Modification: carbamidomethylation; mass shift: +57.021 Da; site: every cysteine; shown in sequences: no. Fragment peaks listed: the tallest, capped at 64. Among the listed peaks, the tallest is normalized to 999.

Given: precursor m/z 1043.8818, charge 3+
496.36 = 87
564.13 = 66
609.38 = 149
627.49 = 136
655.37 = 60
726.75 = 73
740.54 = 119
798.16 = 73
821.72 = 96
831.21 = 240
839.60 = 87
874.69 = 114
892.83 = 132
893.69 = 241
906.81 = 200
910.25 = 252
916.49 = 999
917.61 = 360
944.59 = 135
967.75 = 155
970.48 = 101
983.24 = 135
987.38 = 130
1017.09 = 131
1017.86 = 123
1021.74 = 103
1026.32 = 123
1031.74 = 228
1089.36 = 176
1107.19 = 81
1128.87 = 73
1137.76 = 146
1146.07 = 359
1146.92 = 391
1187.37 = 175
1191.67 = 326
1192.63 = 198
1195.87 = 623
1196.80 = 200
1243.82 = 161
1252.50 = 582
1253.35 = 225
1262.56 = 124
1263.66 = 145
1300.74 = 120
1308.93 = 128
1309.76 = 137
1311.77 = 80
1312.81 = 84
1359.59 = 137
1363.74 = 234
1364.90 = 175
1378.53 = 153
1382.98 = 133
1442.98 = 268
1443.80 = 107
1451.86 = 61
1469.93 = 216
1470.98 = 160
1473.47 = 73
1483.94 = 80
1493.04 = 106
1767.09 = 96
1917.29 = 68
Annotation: y8+ 916.49, y10+ 1191.67, y11+ 1262.56, y12+ 1363.74, y15++ 831.21, y16++ 874.69, y17++ 910.25, y18++ 967.75, y19++ 1031.74, y20++ 1089.36, y21++ 1146.07, y22++ 1195.87, y23++ 1252.50, y24++ 1308.93, y25++ 1359.59, y25+++ 906.81, y26+++ 944.59, y27++ 1473.47, b6+ 627.49, b7+ 740.54, b8+ 839.60, b12+ 1311.77, b14+ 1469.93, b17+ 1767.09, b19++ 970.48, b24++ 1263.66, b26++ 1378.53, b27++ 1442.98, b5-H2O+ 496.36, b6-H2O+ 609.38, b14-H2O+ 1451.86, y8+ iso1 917.61, y10+ iso1 1192.63, y12+ iso1 1364.90, b14+ iso1 1470.98
Peptide call: ALDLTLLVNDKDASPTVTAFKPNTNDEVK
Assignment confidence: almost certain, 99%
PTMs: none | Molecular formula: C137H225N35O48 | Mass error: -0.2 ppm | Explained intensity: 67% | Bonds covered: 20 of 28 | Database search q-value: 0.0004 | Species: Staphylococcus aureus | Precursor neutral mass: 3128.624 Da | Residues whose order the peaks leave open: A1-L2, P15-V17, F20-K21, P22-T24, N25-D26, V28-K29

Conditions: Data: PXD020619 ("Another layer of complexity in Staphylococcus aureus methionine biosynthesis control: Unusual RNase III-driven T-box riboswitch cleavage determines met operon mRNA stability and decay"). The analysed material came from Staphylococcus aureus subsp. aureus str. Newman. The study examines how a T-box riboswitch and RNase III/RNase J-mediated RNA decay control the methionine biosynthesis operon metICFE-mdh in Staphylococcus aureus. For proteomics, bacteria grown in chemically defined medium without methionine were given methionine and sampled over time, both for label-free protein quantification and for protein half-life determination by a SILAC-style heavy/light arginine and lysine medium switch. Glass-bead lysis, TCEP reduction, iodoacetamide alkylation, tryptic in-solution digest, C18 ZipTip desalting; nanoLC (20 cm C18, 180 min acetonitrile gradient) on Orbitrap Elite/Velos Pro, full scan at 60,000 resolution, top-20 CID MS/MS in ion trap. The sample: strain: Newman; material: cells; medium: chemically defined medium without methionine; treatment: methionine addition after methionine deprivation; dose: 10 mM methionine. The digest was prepared with trypsin. Expect fragment mass errors of up to 0.5 m/z.